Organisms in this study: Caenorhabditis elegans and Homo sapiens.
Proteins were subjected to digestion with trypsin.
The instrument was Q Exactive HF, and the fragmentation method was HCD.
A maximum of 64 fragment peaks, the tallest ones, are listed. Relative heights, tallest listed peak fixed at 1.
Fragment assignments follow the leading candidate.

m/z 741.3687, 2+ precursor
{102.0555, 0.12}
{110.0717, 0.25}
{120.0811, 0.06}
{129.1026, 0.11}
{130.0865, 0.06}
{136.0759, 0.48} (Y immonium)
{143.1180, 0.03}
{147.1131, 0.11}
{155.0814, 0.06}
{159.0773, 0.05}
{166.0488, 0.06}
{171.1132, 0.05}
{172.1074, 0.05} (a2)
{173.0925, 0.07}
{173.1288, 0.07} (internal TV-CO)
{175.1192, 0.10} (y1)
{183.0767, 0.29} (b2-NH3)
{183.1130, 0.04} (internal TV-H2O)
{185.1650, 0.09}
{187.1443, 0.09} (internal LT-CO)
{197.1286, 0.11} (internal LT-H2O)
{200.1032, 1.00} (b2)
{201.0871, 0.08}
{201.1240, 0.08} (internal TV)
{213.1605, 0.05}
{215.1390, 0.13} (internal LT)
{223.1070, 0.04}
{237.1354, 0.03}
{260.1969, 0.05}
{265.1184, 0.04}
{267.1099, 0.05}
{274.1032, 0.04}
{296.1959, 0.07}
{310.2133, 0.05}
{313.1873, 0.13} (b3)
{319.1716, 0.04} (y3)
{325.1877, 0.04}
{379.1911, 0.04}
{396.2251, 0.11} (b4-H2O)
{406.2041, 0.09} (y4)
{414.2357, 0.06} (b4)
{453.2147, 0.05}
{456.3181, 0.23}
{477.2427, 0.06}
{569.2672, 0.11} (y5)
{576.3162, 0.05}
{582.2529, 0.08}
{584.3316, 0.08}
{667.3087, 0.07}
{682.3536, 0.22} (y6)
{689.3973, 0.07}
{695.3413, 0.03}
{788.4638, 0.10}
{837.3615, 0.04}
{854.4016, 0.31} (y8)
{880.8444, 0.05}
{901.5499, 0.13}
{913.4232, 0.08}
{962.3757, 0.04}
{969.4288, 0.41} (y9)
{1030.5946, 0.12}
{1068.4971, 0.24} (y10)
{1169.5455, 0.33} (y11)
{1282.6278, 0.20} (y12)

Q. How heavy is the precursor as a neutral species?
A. The value is 1480.723 Da, the product of (m/z − 1.00728) and 2.

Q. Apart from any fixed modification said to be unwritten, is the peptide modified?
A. None.

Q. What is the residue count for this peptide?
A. 14 residues in total.

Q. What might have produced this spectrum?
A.
1. AQLTVDGDIYSSGR (very high, 99%)
Likely co-fragmented peptide: TDVHEIVLVGGSTR (2+), giving y5 477.2427, b5 582.2529, y7 689.3973, b6 695.3413, y8 788.4638, y9 901.5499, y10 1030.5946